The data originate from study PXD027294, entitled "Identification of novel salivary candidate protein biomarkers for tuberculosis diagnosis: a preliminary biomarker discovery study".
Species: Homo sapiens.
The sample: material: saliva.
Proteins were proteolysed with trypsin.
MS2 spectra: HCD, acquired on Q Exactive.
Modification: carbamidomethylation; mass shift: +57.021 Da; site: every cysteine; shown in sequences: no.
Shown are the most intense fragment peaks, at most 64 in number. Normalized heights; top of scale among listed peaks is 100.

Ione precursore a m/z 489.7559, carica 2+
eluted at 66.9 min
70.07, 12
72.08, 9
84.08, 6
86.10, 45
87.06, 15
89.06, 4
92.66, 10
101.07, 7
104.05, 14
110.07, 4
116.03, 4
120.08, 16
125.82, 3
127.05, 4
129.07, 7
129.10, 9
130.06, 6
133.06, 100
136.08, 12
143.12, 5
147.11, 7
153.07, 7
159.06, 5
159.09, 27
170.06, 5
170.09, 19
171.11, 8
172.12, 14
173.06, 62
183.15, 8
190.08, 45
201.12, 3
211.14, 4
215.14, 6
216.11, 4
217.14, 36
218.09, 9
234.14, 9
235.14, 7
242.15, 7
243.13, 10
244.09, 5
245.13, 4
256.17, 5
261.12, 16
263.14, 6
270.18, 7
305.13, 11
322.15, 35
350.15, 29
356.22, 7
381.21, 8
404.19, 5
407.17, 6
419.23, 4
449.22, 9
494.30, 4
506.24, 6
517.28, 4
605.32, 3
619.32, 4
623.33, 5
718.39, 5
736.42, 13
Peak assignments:
- 133.06: y1
- 190.08: y2
- 261.12: y3
- 350.15: b2
- 449.22: b3
- 718.39: b6
- 116.03: y1-NH3
- 173.06: y2-NH3
- 244.09: y3-NH3
- 322.15: a2
- 101.07: int. AG-CO
- 129.07: int. AG
- 143.12: int. GL-CO
- 171.11: int. GL
- 235.14: int. YV-CO
- 242.15: int. GLA
- 256.17: int. VVG
- 263.14: int. YV
- 270.18: int. VGL
- 419.23: int. YVVG
- 72.08: V immonium
- 86.10: L/I immonium
- 87.06: N immonium
- 136.08: Y immonium
- 159.09: W immonium
Rank 1: WYVVGLAGN
Certainty: very high
Modifications: none
Calculated mass: 977.4971 Da
Mass error: +0.2 ppm
Explained intensity: 61%
Bonds covered: 5 of 8
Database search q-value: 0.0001
Source protein: Neutrophil gelatinase-associated lipocalin (LCN2, P80188)
Position in protein: 51-59